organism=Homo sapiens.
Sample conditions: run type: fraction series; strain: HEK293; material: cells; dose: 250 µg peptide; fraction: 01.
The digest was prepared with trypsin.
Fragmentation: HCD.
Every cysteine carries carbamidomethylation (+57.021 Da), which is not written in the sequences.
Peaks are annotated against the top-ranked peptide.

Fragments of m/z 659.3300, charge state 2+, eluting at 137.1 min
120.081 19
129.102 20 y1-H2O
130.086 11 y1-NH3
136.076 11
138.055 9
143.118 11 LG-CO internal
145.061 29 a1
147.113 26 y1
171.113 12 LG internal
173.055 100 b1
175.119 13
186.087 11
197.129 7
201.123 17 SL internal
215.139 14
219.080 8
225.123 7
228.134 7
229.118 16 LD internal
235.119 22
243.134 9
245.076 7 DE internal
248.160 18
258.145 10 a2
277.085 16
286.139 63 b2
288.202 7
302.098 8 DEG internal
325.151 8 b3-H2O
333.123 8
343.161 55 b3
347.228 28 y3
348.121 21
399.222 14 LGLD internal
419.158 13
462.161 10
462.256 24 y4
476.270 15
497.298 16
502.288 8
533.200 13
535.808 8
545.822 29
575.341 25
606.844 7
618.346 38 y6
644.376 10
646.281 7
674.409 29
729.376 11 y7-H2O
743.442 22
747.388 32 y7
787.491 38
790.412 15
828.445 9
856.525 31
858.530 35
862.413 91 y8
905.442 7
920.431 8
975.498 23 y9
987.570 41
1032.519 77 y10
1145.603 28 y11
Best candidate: [Carbamyl]-ELGLDEGVDSLK
Match probability: 99%
Could also be: -
Modified residues: carbamylation on the N-terminus
Molecular formula: C55H92N14O23
Mass error: -0.4 ppm
Matched intensity: 56%
Bond coverage: 9 of 11
Protein: DnaJ homolog subfamily C member 9 (DNAJC9, Q8WXX5)
Neutral mass: 1316.645 Da
Order taken from the database: G7-V8, S10-L11